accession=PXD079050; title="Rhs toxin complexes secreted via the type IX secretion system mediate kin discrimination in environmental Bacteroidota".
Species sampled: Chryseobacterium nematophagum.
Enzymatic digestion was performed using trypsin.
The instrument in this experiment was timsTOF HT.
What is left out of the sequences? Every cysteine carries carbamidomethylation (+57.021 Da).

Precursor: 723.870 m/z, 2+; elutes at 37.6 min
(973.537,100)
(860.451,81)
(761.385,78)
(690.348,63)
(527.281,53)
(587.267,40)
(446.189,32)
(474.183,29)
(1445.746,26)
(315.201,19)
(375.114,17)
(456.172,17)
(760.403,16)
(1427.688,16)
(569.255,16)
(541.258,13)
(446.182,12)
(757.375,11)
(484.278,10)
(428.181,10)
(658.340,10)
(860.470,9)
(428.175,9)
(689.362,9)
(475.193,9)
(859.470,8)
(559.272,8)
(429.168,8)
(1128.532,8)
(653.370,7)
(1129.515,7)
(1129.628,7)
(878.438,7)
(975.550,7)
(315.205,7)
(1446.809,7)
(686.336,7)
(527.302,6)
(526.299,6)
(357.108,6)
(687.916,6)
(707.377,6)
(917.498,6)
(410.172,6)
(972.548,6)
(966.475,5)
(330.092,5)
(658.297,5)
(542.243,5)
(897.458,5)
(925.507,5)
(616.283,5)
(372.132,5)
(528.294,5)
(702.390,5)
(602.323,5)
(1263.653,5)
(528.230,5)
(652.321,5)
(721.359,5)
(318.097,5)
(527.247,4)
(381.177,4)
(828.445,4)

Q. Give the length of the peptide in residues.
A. Residues: 14.

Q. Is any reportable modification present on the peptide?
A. Yes. Mods: deamidation on N11.

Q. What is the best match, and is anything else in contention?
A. SDDGVLVAYPN(deam)PAK [high]

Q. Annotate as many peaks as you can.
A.
315.201,y_3
318.097,b_3
357.108,b_4-H2O
375.114,b_4
381.177,int PN(deam)PA
446.189,a_5
456.172,b_5-H2O
474.183,b_5
527.281,y_5
528.294,y_10-NH3++
559.272,a_6
569.255,b_6-H2O
587.267,b_6
658.340,a_7
686.336,b_7
690.348,y_6
757.375,b_8
761.385,y_7
860.451,y_8
973.537,y_9
1129.628,y_11

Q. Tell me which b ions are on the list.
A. b3, b4, b5, b6, b7 and b8.

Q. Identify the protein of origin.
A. T9SS C-terminal target domain-containing protein (D1632_06785, A0A3M7LBB1), residues 35 to 48 (not unique: other genes encoding it, 1).

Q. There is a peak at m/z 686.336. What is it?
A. m/z 686.336 is assigned as b_7, that is, the first 7 residues (SDDGVLV), charge 1+.